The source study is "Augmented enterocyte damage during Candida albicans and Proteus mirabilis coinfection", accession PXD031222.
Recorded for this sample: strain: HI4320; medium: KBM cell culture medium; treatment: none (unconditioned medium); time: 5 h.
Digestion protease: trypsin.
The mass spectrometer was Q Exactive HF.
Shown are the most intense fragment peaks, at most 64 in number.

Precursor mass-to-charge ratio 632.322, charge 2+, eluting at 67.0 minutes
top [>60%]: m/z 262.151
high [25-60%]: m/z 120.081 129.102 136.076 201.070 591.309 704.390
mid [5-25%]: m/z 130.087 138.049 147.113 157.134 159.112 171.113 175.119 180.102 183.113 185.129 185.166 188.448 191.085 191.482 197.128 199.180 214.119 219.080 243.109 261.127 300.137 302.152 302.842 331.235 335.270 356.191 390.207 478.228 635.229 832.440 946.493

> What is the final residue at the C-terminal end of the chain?
R, arginine.

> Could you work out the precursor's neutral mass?
1262.629 Da, i.e. (m/z − 1.00728) × 2.

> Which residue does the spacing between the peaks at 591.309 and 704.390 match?
The observed gap, 113.081, agrees with the residue mass of leucine or isoleucine (L/I), 113.084.

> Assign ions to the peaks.
| m/z | ion |
|---|---|
| 175.12 | y1 |
| 191.09 | a2 |
| 201.07 | b2-H2O |
| 214.12 | internal VN |
| 219.08 | b2 |
| 243.11 | internal NQ |
| 262.15 | y2 |
| 300.14 | b3-H2O |
| 356.19 | internal NQI |
| 478.23 | y4 |
| 591.31 | y5 |
| 704.39 | y6 |
| 832.44 | y7 |
| 946.49 | y8 |

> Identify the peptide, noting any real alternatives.
MSVNQIITDSR
Chance of being right: 99%
Other contenders: none close